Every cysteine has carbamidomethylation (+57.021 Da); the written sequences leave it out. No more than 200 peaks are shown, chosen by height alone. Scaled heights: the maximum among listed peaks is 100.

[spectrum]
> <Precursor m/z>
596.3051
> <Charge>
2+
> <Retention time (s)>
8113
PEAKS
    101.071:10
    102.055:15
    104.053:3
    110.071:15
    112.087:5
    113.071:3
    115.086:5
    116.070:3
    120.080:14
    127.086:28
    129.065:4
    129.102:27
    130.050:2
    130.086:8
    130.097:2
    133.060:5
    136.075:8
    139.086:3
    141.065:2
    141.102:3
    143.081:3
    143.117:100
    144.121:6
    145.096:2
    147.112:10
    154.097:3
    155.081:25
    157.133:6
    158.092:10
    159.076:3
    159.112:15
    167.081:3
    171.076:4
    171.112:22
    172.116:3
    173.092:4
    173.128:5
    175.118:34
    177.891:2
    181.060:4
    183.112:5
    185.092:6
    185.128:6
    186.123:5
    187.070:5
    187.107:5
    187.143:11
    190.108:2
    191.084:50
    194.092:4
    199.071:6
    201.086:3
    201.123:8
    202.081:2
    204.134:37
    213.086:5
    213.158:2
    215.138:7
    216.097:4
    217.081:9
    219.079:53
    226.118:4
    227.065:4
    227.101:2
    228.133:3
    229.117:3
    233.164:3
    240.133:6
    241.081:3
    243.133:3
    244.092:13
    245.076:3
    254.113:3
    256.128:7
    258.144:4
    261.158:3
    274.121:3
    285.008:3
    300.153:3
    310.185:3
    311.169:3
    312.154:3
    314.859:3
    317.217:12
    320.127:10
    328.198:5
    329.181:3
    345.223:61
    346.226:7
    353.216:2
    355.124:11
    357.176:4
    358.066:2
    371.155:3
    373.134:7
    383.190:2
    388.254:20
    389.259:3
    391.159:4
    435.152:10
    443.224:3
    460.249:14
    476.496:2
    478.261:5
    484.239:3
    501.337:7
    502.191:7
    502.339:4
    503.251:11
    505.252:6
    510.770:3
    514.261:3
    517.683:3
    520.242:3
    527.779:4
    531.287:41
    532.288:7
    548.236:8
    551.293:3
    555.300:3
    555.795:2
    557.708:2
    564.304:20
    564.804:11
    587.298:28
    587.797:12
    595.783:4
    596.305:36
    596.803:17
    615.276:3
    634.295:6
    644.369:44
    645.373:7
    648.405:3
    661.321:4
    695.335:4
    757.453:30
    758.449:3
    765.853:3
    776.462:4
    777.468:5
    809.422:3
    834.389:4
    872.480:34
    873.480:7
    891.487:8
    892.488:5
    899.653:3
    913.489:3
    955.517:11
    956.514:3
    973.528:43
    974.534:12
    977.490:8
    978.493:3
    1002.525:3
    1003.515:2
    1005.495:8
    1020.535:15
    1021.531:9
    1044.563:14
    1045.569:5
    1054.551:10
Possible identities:
#1 M[Oxidation]ATDLLADGIR, 99%
Monoisotopic mass: 1190.5965 Da; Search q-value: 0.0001; Source protein: Transaldolase (bma-tald-1, A0A0K0IZT0); Taxon: Brugia malayi; Neutral mass: 1190.596 Da
Ions assigned:
| m/z | ion |
|---|---|
| 104.05 | imm(M) |
| 112.09 | imm(R-NH3) |
| 143.12 | internal GI-CO |
| 144.12 | internal GI-CO iso1 |
| 145.10 | internal AT-CO |
| 155.08 | b2-CH4SO |
| 157.13 | internal LA-CO |
| 158.09 | y1-NH3 |
| 159.08 | internal AD-CO |
| 171.11 | internal GI |
| 172.12 | internal GI iso1 |
| 173.09 | internal AT |
| 175.12 | y1 |
| 185.13 | internal LA |
| 187.07 | internal AD |
| 191.08 | a2 |
| 199.07 | internal TD-H2O |
| 201.12 | internal DL-CO |
| 217.08 | internal TD |
| 219.08 | b2 |
| 229.12 | internal DL |
| 244.09 | internal ADG |
| 256.13 | b3-CH4SO |
| 300.15 | internal LAD |
| 320.13 | b3 |
| 328.20 | y3-NH3 |
| 345.22 | y3 |
| 346.23 | y3 iso1 |
| 357.18 | internal LADG |
| 371.16 | b4-CH4SO |
| 435.15 | b4 |
| 443.22 | y4-NH3 |
| 460.25 | y4 |
| 478.26 | y9-H2O^2 |
| 484.24 | b5-CH4SO |
| 514.26 | y5-NH3 |
| 520.24 | a5 |
| 531.29 | y5 |
| 532.29 | y5 iso1 |
| 548.24 | b5 |
| 564.30 | precursor-CH4SO^2 |
| 564.80 | precursor-CH4SO^2 iso1 |
| 587.30 | precursor-H2O^2 |
| 587.80 | precursor-H2O^2 iso1 |
| 596.31 | precursor^2 |
| 596.80 | precursor^2 iso1 |
| 644.37 | y6 |
| 645.37 | y6 iso1 |
| 661.32 | b6 |
| 757.45 | y7 |
| 872.48 | y8 |
| 873.48 | y8 iso1 |
| 955.52 | y9-H2O |
| 956.51 | y9-H2O iso1 |
| 973.53 | y9 |
| 974.53 | y9 iso1 |
| 1044.56 | y10 |
| 1045.57 | y10 iso1 |

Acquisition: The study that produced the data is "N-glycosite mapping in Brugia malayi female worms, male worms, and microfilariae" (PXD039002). The sample comes from Brugia malayi. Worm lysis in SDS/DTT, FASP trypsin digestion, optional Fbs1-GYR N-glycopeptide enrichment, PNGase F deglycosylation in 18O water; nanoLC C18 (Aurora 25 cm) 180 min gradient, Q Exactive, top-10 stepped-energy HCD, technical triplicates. Experimental condition: material: whole worms; time: adult male; treatment: PNGase F deglycosylation in 18O water; extract: total tryptic peptides (no enrichment). Protein cleavage by trypsin. MS used: Q Exactive.